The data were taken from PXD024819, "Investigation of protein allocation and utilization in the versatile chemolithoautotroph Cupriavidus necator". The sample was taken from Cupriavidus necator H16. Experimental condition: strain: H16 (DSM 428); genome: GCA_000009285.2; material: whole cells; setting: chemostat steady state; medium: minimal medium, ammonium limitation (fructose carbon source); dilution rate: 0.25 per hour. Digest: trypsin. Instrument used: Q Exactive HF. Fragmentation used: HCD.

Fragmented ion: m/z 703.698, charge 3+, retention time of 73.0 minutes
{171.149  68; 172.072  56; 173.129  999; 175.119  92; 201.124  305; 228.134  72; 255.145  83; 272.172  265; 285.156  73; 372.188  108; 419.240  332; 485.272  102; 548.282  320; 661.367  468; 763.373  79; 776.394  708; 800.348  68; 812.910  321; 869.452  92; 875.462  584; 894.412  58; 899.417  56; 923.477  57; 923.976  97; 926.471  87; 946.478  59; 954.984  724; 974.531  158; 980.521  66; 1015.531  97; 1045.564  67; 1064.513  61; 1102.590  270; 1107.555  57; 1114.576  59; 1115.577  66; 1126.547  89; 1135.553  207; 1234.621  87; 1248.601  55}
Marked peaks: nothing assigned
Match: none found
Neutral mass: 2108.072 Da